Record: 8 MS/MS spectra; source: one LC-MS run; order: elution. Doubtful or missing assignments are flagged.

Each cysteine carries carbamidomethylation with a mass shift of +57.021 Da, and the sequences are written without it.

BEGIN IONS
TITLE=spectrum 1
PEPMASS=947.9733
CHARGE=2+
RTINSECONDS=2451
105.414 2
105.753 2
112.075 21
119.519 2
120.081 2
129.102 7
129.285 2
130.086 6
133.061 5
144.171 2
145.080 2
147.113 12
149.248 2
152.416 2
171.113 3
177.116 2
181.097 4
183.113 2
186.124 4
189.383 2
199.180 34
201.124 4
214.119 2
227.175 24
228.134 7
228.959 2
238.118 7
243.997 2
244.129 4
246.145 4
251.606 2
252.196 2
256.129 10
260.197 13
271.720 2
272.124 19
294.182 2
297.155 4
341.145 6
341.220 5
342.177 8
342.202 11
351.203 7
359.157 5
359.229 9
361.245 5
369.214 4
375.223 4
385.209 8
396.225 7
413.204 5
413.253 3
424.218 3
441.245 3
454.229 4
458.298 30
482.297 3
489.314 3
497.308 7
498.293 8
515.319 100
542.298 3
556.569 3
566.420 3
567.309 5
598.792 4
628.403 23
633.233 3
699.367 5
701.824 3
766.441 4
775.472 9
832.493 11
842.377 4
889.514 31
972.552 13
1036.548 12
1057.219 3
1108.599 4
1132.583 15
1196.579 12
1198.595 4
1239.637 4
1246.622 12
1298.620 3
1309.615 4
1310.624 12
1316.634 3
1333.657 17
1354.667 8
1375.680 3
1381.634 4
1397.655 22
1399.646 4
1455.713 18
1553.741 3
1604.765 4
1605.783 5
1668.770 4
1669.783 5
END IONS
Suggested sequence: LLDK[Formyl]SNCM[Oxidation]GGFIGPTIK (confidence 0.90)
Precursor mass error: -0.4 ppm; Cleavages seen: 15 of 16; Residues the ladder does not order: none
Labelled peaks: 120.08 (immonium F) | 129.10 (y1-H2O) | 130.09 (y1-NH3) | 147.11 (y1) | 171.11 (internal-IG) | 199.18 (a2) | 227.18 (b2) | 238.12 (internal-GPT-H2O) | 244.13 (internal-K[Formyl]S) | 256.13 (internal-GPT) | 260.20 (y2) | 272.12 (internal-DK[Formyl]) | 341.15 (internal-DK[Formyl]S-H2O) | 342.20 (b3) | 359.16 (internal-DK[Formyl]S) | 361.25 (y3) | 369.21 (internal-IGPT) | 385.21 (internal-LDK[Formyl]) | 458.30 (y4) | 497.31 (y5-H2O) | 498.29 (b4) | 515.32 (y5) | 567.31 (b5-H2O) | 598.79 (y11++) | 628.40 (y6) | 699.37 (b6) | 775.47 (y7) | 832.49 (y8) | 842.38 (b7-NH3) | 889.51 (y9) | 972.55 (y10-CH4SO) | 1036.55 (y10) | 1132.58 (y11-CH4SO) | 1196.58 (y11) | 1246.62 (y12-CH4SO) | 1310.62 (y12) | 1316.63 (b12-CH4SO) | 1333.66 (y13-CH4SO) | 1397.66 (y13) | 1553.74 (y14) | 1604.77 (y15-CH4SO) | 1668.77 (y15) | 1669.78 (y15 isotope)

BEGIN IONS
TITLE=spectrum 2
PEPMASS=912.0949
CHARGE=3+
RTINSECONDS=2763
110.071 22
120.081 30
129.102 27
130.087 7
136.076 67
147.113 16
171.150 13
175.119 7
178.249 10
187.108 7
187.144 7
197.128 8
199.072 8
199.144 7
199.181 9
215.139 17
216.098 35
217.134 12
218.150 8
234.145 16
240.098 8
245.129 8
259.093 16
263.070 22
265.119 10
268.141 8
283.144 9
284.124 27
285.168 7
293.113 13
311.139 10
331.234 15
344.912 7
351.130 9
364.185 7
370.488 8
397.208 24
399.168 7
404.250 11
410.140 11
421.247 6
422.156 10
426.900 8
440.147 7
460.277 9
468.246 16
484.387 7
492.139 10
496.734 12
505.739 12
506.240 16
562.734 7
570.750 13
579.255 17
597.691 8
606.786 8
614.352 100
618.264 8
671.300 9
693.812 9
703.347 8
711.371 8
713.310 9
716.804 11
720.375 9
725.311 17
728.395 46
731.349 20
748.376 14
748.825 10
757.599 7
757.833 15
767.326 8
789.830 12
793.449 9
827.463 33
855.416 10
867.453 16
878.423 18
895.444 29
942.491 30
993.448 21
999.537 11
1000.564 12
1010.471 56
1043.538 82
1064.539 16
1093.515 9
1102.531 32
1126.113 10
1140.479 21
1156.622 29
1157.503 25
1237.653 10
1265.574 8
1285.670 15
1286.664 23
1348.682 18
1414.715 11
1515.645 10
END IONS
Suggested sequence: QRYGNLFDM[Dioxidation]YEEITDVNPGELAK (confidence 0.85)
Precursor mass error: +1.3 ppm; Cleavages seen: 14 of 22; Residues the ladder does not order: Q1-R2, Y3-M9, P18-G19
Labelled peaks: 120.08 (immonium F) | 129.10 (y1-H2O) | 130.09 (y1-NH3) | 136.08 (immonium Y) | 147.11 (y1) | 187.14 (internal-IT-CO) | 197.13 (internal-IT-H2O) | 215.14 (internal-IT) | 218.15 (y2) | 259.09 (internal-EE) | 265.12 (internal-YE-CO) | 268.14 (b2-NH3) | 284.12 (internal-PGE) | 285.17 (b2) | 293.11 (internal-YE) | 331.23 (y3) | 397.21 (internal-PGEL) | 422.16 (internal-YEE) | 460.28 (y4) | 468.25 (internal-PGELA) | 579.26 (b9++) | 614.35 (y6) | 711.37 (y7-NH3) | 716.80 (b11-NH3++) | 725.31 (b11++) | 728.40 (y7) | 789.83 (b12++) | 827.46 (y8) | 942.49 (y9) | 993.45 (y17-NH3++) | 1043.54 (y10) | 1140.48 (b9-NH3) | 1156.62 (y11) | 1157.50 (b9) | 1285.67 (y12) | 1414.72 (y13)

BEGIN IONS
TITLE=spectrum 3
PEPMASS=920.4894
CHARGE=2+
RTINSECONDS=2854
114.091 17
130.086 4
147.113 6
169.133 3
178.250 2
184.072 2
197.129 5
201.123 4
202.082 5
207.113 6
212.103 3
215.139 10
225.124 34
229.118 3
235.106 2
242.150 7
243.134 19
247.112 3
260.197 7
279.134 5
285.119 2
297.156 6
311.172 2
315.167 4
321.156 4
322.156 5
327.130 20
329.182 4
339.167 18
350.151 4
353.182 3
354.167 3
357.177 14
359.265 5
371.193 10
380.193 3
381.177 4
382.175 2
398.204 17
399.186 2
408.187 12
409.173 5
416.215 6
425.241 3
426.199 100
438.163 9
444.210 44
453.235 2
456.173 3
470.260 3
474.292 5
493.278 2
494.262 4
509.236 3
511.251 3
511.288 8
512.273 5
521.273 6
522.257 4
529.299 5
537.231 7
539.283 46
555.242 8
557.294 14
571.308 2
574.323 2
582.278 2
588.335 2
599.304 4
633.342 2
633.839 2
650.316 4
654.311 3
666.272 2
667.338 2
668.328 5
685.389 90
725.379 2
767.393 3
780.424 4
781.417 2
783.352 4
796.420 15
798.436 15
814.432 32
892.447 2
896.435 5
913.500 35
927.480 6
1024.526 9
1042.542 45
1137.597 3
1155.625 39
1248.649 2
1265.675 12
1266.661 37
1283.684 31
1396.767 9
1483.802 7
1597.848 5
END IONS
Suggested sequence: [Acetyl]-VTNSIQLEVEPNDVIK (confidence 0.90)
Precursor mass error: +0.9 ppm; Cleavages seen: 14 of 15; Residues the ladder does not order: V1-T2
Labelled peaks: 114.09 (a1) | 130.09 (y1-NH3) | 147.11 (y1) | 184.07 (internal-NS-H2O) | 201.12 (internal-SI) | 202.08 (internal-NS) | 212.10 (internal-PN) | 215.14 (a2) | 225.12 (b2-H2O) | 229.12 (internal-EV) | 242.15 (internal-IQ) | 243.13 (b2) | 260.20 (y2) | 297.16 (internal-NSI-H2O) | 315.17 (internal-NSI) | 327.13 (internal-PND) | 329.18 (a3) | 339.17 (b3-H2O) | 353.18 (internal-QLE-H2O) | 357.18 (b3) | 359.27 (y3) | 371.19 (internal-QLE) | 416.22 (a4) | 426.20 (b4-H2O) | 444.21 (b4) | 456.17 (internal-EPND) | 470.26 (internal-QLEV) | 474.29 (y4) | 529.30 (a5) | 539.28 (b5-H2O) | 557.29 (b5) | 571.31 (y5-NH3) | 588.34 (y5) | 633.34 (y11-H2O++) | 633.84 (y11-NH3++) | 667.34 (b6-H2O) | 668.33 (b6-NH3) | 685.39 (y6) | 780.42 (b7-H2O) | 781.42 (b7-NH3) | 796.42 (y7-H2O) | 798.44 (b7) | 814.43 (y7) | 913.50 (y8) | 927.48 (b8) | 1024.53 (y9-H2O) | 1042.54 (y9) | 1155.63 (y10) | 1265.68 (y11-H2O) | 1266.66 (y11-NH3) | 1283.68 (y11) | 1396.77 (y12) | 1483.80 (y13) | 1597.85 (y14)

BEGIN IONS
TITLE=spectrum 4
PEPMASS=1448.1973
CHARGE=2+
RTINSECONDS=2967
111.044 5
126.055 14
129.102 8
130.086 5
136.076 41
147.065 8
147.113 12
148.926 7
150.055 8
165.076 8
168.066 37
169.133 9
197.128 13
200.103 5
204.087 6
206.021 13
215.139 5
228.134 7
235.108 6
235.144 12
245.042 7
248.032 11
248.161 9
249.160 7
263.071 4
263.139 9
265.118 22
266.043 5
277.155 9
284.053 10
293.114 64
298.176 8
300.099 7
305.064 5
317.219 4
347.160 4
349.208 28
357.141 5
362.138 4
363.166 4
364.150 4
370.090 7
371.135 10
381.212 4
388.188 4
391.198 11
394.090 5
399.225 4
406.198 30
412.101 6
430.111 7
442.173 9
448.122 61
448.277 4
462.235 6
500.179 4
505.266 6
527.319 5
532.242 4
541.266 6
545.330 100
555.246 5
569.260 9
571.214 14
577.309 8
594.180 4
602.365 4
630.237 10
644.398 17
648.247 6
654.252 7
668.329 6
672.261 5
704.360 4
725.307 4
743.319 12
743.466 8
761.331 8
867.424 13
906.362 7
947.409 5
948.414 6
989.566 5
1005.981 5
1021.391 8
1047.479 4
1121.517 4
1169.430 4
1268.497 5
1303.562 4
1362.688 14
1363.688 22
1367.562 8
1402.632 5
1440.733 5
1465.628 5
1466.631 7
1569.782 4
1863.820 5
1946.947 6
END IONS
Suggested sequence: YEIYVQAWDAAETYADM[Oxidation]LVVPVTTK as its M+3 isotope (confidence 0.50) / YEIYVQ[Deamidated]AWDAAETYADM[Oxidation]LVVPVTTK as its M+2 isotope (confidence 0.25) / YEIYVQAW[Oxidation]DAAETYADMLVVPVTTK as its M+3 isotope (confidence 0.10)
Labelled peaks for the leading candidate: 129.10 (y1-H2O) | 130.09 (y1-NH3) | 136.08 (immonium Y) | 147.11 (y1) | 248.16 (y2) | 265.12 (a2) | 293.11 (b2) | 298.18 (internal-PVT) | 349.21 (y3) | 388.19 (b3-H2O) | 391.20 (internal-YVQ) | 399.23 (internal-PVTT) | 406.20 (b3) | 448.28 (y4) | 462.24 (internal-YVQA) | 505.27 (internal-EIYV) | 527.32 (y5-H2O) | 541.27 (a4) | 545.33 (y5) | 569.26 (b4) | 644.40 (y6) | 668.33 (b5) | 743.47 (y7) | 867.42 (b7)

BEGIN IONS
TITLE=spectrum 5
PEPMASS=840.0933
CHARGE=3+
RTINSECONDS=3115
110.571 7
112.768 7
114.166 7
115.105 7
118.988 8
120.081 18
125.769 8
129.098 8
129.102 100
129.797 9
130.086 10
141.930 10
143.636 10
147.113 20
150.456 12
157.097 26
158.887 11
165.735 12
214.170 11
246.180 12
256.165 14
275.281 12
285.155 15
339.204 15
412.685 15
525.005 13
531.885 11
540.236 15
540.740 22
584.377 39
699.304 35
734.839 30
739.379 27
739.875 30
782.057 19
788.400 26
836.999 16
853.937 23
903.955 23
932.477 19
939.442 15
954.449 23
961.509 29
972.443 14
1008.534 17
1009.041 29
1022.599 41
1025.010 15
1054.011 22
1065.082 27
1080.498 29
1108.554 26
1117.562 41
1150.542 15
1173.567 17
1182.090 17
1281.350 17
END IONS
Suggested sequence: GVQGQEITLDGFNVPNNIPQLVK with a calcium ion in place of two protons (+37.947 Da); the site is not settled (confidence 0.40)
Labelled peaks: 120.08 (immonium F) | 129.10 (a2) | 130.09 (y1-NH3) | 147.11 (y1) | 157.10 (b2) | 246.18 (y2) | 285.16 (b3) | 339.20 (internal-IPQ) | 584.38 (y5) | 903.96 (y16++) | 1022.60 (y9) | 1025.01 (y18++) | 1108.55 (y20-H2O++) | 1117.56 (y20++)

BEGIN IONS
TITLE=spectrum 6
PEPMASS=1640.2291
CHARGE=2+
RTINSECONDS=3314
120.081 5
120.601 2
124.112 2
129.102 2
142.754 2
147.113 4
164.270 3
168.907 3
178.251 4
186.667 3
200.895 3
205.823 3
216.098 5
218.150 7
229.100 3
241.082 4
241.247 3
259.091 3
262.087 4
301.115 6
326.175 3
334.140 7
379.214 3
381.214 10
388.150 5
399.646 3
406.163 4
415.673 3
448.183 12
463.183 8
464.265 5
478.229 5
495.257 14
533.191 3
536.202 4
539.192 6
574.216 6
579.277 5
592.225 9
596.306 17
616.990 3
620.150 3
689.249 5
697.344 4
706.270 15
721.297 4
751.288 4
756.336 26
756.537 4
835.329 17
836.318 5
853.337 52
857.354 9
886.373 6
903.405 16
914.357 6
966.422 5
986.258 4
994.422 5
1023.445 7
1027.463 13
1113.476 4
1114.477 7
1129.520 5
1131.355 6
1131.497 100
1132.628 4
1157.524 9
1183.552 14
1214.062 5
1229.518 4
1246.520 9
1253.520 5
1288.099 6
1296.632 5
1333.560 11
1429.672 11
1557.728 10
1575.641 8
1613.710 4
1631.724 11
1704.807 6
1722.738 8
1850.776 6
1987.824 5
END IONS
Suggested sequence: [Formyl]-ETFGENFIGVGIHQFNQSDPMFCTNYAK (confidence 0.90)
Precursor mass error: -0.0 ppm; Cleavages seen: 22 of 27; Residues the ladder does not order: E1-T2, V10-I12, N16-Q17, P20-M21
Labelled peaks: 120.08 (immonium F) | 129.10 (y1-H2O) | 147.11 (y1) | 216.10 (internal-QS) | 218.15 (y2) | 229.10 (internal-PM) | 241.08 (b2-H2O) | 259.09 (b2) | 262.09 (internal-CT) | 301.12 (internal-GEN) | 334.14 (internal-FGE) | 381.21 (y3) | 388.15 (b3-H2O) | 406.16 (b3) | 448.18 (internal-FGEN) | 463.18 (b4) | 478.23 (y4-NH3) | 495.26 (y4) | 536.20 (internal-PMFC) | 539.19 (internal-CTNY) | 574.22 (b5-H2O) | 579.28 (y5-NH3) | 592.23 (b5) | 596.31 (y5) | 689.25 (b6-NH3) | 706.27 (b6) | 751.29 (internal-PMFCTN) | 756.34 (y6) | 835.33 (b7-H2O) | 836.32 (b7-NH3) | 853.34 (b7) | 886.37 (y7-NH3) | 903.41 (y7) | 966.42 (b8) | 994.42 (y16++) | 1023.45 (b9) | 1113.48 (y9-H2O) | 1114.48 (y9-NH3) | 1131.50 (y9) | 1157.52 (y20++) | 1214.06 (y21++) | 1246.52 (y10) | 1333.56 (y11) | 1429.67 (b13) | 1557.73 (b14) | 1575.64 (y13) | 1631.72 (precursor-NH3++) | 1704.81 (b15) | 1722.74 (y14) | 1850.78 (y15) | 1987.82 (y16)

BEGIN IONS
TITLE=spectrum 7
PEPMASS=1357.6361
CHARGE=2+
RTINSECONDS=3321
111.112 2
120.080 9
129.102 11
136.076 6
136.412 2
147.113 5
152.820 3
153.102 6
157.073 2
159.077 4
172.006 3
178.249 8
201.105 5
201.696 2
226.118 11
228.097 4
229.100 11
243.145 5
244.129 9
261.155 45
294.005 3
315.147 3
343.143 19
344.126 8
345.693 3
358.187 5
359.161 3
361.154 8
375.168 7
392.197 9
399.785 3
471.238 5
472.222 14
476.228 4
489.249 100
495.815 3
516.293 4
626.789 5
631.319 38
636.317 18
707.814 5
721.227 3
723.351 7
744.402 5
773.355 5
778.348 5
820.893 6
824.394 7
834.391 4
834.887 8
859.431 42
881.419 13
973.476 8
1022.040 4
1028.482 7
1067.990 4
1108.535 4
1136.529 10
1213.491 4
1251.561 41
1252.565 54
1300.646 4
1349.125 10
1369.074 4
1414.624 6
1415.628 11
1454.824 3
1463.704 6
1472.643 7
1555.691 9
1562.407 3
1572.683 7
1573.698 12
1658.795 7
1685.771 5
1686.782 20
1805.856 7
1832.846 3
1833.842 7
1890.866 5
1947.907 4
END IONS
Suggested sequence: no reliable match

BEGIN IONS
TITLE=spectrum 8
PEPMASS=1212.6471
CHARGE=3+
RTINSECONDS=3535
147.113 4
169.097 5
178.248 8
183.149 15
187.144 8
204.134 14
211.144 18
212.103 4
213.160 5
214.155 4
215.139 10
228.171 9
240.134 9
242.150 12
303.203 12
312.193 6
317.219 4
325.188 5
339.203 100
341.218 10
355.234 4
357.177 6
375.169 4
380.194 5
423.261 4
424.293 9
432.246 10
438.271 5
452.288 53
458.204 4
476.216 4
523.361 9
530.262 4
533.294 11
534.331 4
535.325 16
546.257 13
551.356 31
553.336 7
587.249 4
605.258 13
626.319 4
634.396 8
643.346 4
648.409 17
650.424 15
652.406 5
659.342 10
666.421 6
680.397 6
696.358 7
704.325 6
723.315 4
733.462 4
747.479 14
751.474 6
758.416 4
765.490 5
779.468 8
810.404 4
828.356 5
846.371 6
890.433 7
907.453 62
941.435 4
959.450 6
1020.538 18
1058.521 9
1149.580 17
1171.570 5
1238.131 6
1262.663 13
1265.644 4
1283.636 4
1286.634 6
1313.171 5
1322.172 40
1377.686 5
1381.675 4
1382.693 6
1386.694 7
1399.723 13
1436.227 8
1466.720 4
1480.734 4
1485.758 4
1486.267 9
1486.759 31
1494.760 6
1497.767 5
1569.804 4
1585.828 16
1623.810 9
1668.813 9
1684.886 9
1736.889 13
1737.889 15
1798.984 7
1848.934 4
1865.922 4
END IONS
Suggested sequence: TLPLQLVVEPAAGTTMSELVVSHIELPNYTEVGK (confidence 0.99)
Precursor mass error: +0.7 ppm; Cleavages seen: 23 of 33; Residues the ladder does not order: T1-L2, L4-Q5, P10-A11, A12-L19
Labelled peaks: 147.11 (y1) | 169.10 (internal-PA) | 183.15 (internal-LP-CO) | 187.14 (a2) | 204.13 (y2) | 211.14 (internal-LP) | 212.10 (internal-PN) | 213.16 (internal-LV) | 214.16 (internal-LQ-CO) | 215.14 (b2) | 240.13 (internal-PAA) | 242.15 (internal-LQ) | 303.20 (y3) | 312.19 (b3) | 325.19 (internal-LPN) | 339.20 (internal-PLQ) | 341.22 (internal-QLV) | 355.23 (internal-LQL) | 375.17 (internal-PNY) | 380.19 (internal-HIE) | 432.25 (y4) | 452.29 (internal-LPLQ) | 476.22 (internal-PNYT) | 533.29 (y5) | 535.33 (b5-H2O) | 551.36 (internal-PLQLV) | 553.34 (b5) | 605.26 (internal-PNYTE) | 648.41 (b6-H2O) | 650.42 (internal-PLQLVV) | 666.42 (b6) | 696.36 (y6) | 704.33 (internal-PNYTEV) | 747.48 (b7-H2O) | 765.49 (b7) | 810.40 (y7) | 890.43 (y8-NH3) | 907.45 (y8) | 1020.54 (y9) | 1149.58 (y10) | 1238.13 (y23++) | 1262.66 (y11) | 1313.17 (y25-H2O++) | 1322.17 (y25++) | 1377.69 (y26-H2O++) | 1382.69 (y12-NH3) | 1386.69 (y26++) | 1399.72 (y12) | 1436.23 (y27++) | 1485.76 (y28++) | 1486.27 (y28++ isotope) | 1486.76 (y13) | 1585.83 (y14) | 1684.89 (y15) | 1736.89 (b33-NH3++)

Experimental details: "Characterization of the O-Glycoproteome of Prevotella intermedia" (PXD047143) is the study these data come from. This sample is of Prevotella intermedia ATCC 25611 = DSM 20706 origin. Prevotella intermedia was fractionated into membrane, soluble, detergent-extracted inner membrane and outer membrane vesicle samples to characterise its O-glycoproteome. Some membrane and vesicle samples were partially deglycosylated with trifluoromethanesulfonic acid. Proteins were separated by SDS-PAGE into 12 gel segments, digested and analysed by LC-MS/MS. Sample details: strain: ATCC 25611. The proteins underwent trypsin digestion. Recorded on Orbitrap Fusion Lumos.